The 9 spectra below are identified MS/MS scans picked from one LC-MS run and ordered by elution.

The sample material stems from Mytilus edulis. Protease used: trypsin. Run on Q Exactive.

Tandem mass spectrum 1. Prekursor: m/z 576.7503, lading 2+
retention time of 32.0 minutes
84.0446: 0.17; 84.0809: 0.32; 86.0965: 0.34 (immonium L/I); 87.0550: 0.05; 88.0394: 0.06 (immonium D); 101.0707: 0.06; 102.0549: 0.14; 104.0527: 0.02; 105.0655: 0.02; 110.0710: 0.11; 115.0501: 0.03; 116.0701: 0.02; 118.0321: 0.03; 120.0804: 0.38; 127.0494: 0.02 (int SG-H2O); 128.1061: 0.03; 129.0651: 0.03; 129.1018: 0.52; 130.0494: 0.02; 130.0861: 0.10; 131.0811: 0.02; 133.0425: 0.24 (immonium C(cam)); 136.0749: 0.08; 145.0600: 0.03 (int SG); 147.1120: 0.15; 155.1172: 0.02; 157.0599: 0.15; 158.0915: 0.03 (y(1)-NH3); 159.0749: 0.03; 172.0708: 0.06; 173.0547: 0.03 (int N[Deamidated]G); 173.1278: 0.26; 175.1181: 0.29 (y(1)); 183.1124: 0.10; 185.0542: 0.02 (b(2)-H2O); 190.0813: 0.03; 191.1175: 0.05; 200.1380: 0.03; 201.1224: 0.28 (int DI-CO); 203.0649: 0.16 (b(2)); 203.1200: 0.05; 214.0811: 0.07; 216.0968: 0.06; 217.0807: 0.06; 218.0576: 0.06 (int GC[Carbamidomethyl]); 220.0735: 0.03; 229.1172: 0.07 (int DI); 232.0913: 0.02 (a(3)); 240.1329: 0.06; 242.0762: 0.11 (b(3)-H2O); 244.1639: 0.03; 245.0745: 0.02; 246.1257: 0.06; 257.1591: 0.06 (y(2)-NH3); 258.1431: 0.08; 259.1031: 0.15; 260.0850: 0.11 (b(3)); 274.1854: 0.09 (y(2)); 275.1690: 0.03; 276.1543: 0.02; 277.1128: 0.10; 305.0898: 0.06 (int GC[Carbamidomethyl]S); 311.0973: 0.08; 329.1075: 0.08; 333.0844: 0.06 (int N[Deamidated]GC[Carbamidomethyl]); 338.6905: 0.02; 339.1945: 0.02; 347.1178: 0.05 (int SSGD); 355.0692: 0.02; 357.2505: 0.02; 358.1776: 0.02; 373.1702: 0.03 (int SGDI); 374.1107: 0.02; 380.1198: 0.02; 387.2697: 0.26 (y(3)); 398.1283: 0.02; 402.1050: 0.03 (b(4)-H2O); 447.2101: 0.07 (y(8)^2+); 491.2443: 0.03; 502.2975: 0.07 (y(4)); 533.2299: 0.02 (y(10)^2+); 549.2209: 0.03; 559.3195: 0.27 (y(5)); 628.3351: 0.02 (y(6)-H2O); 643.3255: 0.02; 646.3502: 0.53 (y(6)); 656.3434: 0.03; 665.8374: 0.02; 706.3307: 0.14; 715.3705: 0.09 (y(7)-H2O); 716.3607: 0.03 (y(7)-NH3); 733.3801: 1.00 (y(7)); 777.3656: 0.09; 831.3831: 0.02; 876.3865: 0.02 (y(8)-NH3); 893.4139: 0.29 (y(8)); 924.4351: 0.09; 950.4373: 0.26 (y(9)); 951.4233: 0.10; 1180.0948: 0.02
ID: SN[Deamidated]GC[Carbamidomethyl]SSGDIVR
Est. probability: 99%
Error: -1.4 ppm
Order taken from the database: none

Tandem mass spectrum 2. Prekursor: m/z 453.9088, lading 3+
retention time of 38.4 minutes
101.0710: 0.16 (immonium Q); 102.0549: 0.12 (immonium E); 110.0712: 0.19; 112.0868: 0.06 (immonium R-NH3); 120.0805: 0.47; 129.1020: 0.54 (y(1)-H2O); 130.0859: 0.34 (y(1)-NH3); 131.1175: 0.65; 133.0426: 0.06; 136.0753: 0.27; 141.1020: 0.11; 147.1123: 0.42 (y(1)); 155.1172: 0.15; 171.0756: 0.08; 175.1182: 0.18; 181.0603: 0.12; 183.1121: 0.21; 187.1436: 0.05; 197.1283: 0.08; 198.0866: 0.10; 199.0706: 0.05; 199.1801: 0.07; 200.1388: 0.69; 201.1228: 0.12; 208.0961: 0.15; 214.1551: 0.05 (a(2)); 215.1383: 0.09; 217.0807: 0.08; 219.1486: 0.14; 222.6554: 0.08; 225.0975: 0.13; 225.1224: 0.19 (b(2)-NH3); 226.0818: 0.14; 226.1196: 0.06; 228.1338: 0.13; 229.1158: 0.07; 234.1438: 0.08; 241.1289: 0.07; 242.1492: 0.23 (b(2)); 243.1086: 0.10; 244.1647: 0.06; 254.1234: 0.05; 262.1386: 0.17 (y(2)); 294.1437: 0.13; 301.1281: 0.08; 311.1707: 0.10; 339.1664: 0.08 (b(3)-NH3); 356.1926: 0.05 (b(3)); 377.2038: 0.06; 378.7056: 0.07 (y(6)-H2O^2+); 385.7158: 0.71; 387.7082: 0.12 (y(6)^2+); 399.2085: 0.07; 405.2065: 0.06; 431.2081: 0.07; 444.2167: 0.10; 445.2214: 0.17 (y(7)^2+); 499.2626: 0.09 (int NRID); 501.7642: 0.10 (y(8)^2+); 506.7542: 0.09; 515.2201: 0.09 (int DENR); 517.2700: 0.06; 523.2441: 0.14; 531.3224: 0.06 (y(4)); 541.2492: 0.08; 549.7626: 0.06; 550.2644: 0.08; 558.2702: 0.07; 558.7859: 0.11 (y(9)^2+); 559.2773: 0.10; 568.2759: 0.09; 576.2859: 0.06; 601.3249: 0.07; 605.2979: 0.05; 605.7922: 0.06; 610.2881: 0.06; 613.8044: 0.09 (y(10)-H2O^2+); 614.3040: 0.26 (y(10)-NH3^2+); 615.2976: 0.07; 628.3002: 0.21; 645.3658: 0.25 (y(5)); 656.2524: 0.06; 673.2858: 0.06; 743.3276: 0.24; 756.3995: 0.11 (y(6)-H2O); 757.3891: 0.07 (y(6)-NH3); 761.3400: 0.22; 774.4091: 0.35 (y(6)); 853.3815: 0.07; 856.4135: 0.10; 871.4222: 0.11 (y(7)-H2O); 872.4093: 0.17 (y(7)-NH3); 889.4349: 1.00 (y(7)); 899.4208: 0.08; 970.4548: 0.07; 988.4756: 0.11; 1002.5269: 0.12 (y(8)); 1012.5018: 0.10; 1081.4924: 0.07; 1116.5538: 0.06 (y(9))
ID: LQNIDENRIDK via the M+2 peak
Est. probability: 99%
Order taken from the database: L1-Q2, R8-I9

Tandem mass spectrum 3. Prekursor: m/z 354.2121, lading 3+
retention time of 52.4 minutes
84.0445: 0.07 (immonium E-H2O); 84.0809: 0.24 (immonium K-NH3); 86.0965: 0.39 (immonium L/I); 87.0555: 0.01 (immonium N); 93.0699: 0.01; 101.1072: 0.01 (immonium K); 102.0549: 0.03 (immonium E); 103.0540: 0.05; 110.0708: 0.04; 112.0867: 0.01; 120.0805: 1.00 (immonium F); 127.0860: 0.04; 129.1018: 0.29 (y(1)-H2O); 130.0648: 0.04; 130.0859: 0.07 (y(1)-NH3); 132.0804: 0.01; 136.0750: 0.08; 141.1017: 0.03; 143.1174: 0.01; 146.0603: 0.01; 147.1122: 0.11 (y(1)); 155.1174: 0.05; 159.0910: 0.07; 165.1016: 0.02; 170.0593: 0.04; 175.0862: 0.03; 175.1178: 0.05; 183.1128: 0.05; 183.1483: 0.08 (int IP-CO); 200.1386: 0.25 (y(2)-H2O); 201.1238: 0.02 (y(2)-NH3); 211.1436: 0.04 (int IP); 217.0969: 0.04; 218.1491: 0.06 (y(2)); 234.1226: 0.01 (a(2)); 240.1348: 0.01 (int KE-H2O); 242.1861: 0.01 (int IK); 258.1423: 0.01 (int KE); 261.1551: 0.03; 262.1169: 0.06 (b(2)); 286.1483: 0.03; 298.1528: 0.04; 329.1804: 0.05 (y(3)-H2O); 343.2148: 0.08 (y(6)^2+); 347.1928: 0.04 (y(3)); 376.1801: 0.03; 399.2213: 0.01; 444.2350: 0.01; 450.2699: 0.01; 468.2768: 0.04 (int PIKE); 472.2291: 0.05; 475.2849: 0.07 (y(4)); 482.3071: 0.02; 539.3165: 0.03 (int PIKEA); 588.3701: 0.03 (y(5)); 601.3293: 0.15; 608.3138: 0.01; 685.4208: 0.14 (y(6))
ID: FNIPIKEAK via the M+1 peak
Est. probability: 99%
Order taken from the database: F1-N2

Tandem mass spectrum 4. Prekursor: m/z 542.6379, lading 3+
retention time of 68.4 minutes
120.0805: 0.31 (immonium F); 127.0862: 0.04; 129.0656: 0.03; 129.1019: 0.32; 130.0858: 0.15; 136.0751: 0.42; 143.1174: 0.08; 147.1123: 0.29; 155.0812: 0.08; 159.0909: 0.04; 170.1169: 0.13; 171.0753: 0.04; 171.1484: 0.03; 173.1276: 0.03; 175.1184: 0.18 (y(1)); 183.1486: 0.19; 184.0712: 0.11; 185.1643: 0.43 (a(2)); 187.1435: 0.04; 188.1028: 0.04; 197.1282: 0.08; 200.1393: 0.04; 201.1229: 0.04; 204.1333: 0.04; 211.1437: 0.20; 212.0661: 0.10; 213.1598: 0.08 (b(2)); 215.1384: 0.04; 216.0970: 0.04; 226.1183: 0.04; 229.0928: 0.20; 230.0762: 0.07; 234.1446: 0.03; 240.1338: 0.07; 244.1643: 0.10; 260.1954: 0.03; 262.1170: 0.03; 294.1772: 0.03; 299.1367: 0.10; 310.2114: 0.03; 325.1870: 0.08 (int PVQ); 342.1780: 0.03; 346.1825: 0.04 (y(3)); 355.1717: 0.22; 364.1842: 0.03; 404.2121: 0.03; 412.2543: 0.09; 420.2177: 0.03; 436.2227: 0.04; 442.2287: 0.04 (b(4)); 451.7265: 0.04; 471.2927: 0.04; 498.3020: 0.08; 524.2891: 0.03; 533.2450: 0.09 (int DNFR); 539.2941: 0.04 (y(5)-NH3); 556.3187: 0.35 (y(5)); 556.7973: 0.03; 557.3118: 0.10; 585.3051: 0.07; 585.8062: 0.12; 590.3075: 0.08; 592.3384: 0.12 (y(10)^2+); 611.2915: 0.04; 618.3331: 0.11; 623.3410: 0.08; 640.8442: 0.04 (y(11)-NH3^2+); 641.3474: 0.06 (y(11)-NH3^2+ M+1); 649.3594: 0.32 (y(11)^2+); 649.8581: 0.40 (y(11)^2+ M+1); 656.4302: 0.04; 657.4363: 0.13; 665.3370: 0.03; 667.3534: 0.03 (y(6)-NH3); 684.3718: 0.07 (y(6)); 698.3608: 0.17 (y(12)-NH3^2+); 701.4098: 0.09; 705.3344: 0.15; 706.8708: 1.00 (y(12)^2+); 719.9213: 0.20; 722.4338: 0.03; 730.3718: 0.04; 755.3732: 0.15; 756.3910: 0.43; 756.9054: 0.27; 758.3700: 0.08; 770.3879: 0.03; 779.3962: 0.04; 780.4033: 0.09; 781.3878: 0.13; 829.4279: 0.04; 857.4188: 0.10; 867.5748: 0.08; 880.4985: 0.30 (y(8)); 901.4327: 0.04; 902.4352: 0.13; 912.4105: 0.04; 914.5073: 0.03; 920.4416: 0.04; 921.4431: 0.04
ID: LVDNFRPVQPLNGR via the M+1 peak
Est. probability: 99%
Order taken from the database: L1-V2, F5-R6, P7-V8, P10-L11, N12-G13

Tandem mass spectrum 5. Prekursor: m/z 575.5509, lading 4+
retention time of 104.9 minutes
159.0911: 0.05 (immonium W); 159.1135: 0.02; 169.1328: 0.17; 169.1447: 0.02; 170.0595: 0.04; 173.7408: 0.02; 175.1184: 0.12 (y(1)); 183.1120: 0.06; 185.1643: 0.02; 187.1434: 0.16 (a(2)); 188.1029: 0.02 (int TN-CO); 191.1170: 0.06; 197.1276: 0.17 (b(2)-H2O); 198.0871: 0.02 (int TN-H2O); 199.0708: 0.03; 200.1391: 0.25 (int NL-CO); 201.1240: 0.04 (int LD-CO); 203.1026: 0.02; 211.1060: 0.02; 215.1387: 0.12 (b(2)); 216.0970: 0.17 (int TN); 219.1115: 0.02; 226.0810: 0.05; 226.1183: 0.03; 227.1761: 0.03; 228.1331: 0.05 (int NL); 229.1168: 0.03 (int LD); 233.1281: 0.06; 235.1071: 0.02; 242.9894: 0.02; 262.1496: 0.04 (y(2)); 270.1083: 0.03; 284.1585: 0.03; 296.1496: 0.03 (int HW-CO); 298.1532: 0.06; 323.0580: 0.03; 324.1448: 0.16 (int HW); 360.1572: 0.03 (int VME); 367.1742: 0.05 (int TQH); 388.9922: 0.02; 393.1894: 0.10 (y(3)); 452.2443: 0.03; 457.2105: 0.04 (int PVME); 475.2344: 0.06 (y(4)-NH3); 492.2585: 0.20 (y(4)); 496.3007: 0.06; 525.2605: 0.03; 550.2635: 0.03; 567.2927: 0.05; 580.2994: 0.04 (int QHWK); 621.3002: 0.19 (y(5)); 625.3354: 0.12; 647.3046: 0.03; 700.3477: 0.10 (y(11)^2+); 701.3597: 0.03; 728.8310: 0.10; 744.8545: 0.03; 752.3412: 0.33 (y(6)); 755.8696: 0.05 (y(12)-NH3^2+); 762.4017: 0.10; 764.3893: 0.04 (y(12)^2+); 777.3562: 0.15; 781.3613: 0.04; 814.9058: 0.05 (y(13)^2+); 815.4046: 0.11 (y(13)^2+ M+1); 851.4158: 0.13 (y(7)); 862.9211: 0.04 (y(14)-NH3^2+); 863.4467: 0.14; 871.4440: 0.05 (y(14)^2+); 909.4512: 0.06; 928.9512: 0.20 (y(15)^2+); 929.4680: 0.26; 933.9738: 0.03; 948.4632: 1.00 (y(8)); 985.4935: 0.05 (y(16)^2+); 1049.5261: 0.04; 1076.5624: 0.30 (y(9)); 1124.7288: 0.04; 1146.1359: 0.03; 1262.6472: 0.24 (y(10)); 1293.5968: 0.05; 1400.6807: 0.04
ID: LTNLDLTQHWKPVMEVMSR via the M+1 peak
Est. probability: 98%
Order taken from the database: L1-T2

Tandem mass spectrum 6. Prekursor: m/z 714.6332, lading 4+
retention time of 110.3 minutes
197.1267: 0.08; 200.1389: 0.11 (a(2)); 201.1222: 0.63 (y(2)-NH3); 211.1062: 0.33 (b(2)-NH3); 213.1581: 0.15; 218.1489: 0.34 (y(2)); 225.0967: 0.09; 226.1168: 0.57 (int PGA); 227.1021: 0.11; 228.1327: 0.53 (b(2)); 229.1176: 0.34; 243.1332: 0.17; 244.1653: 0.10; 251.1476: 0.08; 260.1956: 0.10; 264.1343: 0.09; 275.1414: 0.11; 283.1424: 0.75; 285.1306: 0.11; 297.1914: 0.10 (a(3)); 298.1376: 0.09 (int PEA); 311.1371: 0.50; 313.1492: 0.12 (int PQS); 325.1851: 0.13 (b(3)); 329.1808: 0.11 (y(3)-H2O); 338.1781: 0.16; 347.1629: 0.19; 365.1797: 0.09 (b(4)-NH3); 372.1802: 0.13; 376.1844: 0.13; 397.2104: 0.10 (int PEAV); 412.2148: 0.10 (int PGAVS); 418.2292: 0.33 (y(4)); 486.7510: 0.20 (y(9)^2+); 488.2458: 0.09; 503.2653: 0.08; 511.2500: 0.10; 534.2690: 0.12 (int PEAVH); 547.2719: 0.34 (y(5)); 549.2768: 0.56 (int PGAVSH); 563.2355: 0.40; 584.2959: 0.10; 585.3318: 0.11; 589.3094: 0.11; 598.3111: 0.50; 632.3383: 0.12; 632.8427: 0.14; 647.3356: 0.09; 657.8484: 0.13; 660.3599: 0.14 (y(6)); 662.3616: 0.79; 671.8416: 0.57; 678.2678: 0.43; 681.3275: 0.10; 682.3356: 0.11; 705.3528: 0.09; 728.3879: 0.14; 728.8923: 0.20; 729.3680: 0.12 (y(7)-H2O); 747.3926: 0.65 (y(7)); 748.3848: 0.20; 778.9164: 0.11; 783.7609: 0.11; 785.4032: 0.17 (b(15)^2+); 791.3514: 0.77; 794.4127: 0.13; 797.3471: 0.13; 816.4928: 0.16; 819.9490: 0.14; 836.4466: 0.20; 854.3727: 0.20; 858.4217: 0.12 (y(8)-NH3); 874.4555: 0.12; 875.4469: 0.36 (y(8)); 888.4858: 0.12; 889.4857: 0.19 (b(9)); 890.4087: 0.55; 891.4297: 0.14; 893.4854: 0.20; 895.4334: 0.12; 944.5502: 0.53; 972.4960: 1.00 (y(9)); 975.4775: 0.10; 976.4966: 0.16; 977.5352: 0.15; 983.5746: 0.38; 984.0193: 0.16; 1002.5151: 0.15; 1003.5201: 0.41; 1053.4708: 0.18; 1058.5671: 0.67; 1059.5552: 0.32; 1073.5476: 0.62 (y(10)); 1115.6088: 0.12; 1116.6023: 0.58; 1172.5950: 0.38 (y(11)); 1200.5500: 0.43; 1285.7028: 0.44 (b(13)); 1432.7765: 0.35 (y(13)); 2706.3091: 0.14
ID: LNPGAVSHIPEAVHFLVTPQSLEAEAK via the M+1 peak
Est. probability: 99%
Order taken from the database: L1-N2, G4-I9, P10-V13, A24-E25, A26-K27

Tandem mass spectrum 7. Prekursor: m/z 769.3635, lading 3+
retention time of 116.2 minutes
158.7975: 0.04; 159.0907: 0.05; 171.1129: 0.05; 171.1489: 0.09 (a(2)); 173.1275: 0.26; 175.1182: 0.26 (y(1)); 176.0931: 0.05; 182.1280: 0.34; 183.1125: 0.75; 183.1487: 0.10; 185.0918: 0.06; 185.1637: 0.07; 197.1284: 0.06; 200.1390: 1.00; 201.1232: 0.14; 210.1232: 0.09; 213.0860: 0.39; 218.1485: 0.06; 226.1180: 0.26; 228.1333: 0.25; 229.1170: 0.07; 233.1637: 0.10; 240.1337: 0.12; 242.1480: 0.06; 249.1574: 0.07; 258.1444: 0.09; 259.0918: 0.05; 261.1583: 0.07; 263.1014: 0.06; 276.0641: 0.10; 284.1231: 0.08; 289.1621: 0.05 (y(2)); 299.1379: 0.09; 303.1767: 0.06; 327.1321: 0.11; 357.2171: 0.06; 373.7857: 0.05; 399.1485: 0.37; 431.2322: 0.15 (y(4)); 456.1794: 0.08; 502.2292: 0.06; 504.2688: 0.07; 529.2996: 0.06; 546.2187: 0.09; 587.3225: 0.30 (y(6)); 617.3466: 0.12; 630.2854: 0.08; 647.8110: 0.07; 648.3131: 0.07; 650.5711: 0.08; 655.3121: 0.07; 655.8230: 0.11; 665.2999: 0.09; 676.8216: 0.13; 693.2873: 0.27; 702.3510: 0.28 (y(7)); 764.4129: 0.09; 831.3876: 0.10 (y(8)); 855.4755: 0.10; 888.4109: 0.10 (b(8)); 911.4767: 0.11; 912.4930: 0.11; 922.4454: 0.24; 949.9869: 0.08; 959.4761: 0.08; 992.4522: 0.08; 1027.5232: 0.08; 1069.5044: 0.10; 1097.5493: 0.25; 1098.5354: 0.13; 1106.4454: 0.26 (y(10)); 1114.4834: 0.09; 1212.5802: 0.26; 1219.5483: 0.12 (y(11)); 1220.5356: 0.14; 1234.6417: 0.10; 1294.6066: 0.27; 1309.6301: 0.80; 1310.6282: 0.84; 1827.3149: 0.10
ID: VVSLDVDC[Carbamidomethyl]VVLDC[Carbamidomethyl]EDGVAANR via the M+1 peak
Est. probability: 90%
Order taken from the database: V1-C8, D12-C13, G16-V17

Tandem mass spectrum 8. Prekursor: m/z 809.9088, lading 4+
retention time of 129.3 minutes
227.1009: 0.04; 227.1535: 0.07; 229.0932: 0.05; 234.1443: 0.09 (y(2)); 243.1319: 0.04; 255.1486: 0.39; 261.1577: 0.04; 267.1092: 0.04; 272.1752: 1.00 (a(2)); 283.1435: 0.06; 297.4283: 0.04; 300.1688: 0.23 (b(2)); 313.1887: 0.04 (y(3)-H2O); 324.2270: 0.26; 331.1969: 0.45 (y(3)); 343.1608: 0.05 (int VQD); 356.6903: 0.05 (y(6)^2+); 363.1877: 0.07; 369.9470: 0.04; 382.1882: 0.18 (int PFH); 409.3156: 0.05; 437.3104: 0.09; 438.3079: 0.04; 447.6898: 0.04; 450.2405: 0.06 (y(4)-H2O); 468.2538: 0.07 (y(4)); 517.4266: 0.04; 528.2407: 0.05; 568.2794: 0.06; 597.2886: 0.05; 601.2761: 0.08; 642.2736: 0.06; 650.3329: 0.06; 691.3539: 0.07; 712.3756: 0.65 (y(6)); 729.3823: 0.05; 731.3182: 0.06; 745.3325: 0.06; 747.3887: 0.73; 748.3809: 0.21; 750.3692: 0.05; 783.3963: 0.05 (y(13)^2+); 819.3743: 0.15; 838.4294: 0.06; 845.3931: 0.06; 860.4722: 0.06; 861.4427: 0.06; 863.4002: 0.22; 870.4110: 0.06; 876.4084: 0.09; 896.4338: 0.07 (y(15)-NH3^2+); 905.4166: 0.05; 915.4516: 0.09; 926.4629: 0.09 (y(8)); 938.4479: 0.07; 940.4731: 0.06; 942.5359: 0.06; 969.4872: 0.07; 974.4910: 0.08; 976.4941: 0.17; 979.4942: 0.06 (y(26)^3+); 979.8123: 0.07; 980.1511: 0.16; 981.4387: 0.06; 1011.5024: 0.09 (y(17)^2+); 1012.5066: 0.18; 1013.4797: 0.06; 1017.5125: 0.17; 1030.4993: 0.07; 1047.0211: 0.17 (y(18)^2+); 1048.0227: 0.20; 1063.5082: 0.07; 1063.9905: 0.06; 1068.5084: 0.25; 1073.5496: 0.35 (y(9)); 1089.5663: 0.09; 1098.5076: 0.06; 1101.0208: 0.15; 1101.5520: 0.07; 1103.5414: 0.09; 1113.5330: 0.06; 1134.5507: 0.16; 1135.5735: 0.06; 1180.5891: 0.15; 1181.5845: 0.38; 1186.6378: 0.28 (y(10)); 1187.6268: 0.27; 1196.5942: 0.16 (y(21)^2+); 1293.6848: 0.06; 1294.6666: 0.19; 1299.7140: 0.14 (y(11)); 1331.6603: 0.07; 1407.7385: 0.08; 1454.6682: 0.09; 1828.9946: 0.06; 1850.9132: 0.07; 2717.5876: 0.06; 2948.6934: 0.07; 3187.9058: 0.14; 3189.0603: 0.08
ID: WIVDDSKDALANVQDEHLIFDVPFHPSK via the M+1 peak
Est. probability: 99%
Order taken from the database: W1-I2, V3-K7, D8-L10, N12-D15, E16-H17, D21-V22, P23-F24, S27-K28

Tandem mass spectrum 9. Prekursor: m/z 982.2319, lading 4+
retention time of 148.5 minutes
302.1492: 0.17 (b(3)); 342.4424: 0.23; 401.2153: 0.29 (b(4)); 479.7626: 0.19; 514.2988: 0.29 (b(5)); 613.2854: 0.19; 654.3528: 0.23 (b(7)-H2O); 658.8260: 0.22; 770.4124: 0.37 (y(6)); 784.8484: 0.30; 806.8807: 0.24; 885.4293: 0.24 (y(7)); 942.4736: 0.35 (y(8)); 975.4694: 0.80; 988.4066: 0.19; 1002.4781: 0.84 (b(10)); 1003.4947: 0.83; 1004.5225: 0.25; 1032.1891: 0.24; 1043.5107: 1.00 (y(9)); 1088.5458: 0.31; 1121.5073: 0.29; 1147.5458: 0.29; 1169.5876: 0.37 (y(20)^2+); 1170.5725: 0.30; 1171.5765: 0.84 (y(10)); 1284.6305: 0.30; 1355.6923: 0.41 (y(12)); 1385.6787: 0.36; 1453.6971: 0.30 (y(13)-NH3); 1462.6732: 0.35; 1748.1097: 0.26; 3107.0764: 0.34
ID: FPGVISADTNPGGGTTDYAVHIFHDALQTGDFTSFLR via the M+1 peak
Est. probability: 90%
Order taken from the database: F1-G3, S6-N10, P11-D17, Y18-D25, A26-L27, F32-R37